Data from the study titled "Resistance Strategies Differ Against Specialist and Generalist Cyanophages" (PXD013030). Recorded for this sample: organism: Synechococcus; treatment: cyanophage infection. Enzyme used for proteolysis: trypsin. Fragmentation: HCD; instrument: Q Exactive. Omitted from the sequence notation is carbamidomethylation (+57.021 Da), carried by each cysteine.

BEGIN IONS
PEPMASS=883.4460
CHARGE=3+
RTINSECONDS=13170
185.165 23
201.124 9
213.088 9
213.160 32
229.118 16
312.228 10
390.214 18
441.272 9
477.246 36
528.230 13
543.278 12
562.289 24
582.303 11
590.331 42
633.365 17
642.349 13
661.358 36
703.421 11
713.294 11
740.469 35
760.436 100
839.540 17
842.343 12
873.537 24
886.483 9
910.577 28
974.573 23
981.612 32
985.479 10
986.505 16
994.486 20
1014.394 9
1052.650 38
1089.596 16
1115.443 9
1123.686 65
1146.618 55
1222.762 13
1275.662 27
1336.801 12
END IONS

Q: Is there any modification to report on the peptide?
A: Negative.

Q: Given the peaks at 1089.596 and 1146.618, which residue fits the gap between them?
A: They sit 57.022 apart, and that matches glycine (G) (residue mass 57.021).

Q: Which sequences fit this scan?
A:
* LVVEGYPDLSDGQEGDTIGILSGWK, probability 99%

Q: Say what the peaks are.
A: 185.165 = a2, 201.124 = LS internal, 213.088 = PD internal, 213.160 = b2, 312.228 = b3, 390.214 = y3, 441.272 = b4, 477.246 = y4, 528.230 = PDLSD internal, 590.331 = y5, 633.365 = a6, 661.358 = b6, 703.421 = y6, 760.436 = y7, 974.573 = y9, 985.479 = y19-H2O++, 994.486 = y19++, 1089.596 = y10, 1146.618 = y11, 1275.662 = y12
Likely co-fragmented peptide: VESLNVAAAAVPLLLER [z=2] - 229.118 = b2, 543.278 = b5, 642.349 = b6, 740.469 = y6, 839.540 = y7, 910.577 = y8, 981.612 = y9, 1052.650 = y10, 1123.686 = y11, 1222.762 = y12, 1336.801 = y13